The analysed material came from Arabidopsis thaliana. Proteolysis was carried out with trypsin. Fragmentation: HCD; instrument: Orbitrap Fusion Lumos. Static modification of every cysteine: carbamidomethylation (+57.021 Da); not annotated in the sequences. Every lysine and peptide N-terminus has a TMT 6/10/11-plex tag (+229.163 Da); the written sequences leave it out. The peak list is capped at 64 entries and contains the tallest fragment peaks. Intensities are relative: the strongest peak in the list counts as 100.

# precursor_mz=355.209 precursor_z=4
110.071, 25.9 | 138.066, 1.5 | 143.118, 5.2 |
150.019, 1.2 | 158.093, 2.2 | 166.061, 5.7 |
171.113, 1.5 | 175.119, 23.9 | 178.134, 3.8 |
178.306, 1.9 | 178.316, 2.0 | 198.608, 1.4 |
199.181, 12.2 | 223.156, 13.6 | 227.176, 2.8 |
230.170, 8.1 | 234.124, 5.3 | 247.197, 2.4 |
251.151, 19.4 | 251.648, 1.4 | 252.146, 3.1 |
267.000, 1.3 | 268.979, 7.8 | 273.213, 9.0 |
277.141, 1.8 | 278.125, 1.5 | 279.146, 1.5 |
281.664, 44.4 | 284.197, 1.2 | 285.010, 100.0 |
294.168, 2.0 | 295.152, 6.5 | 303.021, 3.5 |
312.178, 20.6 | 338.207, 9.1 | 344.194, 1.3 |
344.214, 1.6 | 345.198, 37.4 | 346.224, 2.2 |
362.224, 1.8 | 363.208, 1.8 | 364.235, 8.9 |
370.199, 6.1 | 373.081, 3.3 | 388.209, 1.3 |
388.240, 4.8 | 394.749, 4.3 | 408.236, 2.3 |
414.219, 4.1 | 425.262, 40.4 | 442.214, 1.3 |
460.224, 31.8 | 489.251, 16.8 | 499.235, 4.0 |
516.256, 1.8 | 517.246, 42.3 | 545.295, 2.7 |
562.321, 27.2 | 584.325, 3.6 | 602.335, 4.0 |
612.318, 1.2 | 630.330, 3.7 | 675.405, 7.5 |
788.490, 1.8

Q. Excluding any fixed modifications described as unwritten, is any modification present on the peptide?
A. Yes, specifically deamidation on N2.

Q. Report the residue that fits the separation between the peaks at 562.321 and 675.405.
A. Subtraction gives 113.084, which matches the residue mass of leucine or isoleucine (L/I) (113.084).

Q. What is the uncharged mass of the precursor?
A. 1416.807 Da, where the mass equals 4 times (m/z − 1.00728).

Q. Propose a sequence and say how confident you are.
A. DN(+0.98)GLLLHIHR - 99%

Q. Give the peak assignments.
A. 175.119: y1, 312.178: y2, 425.262: y3, 562.321: y4, 281.664: y4^2+, 675.405: y5, 338.207: y5^2+, 788.490: y6, 394.749: y6^2+, 345.198: b1, 460.224: b2, 517.246: b3, 630.330: b4, 158.093: y1-NH3, 294.168: y2-H2O, 295.152: y2-NH3, 408.236: y3-NH3, 545.295: y4-NH3, 442.214: b2-H2O, 499.235: b3-H2O, 612.318: b4-H2O, 489.251: a3, 602.335: a4, 143.118: int. GL-CO, 171.113: int. GL, 199.181: int. LL-CO, 223.156: int. LH-CO, 227.176: int. LL, 251.151: int. LH, 284.197: int. GLL, 364.235: int. LLH, 388.209: int. HIH, 110.071: H immonium, 230.170: cleaved tag

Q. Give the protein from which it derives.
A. Ribulose bisphosphate carboxylase large chain (rbcL, O03042), residues 286 to 295.

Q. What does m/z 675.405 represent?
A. The peak at m/z 675.405 is the ion y5, which here means the last 5 residues (LHIHR), charge 1+.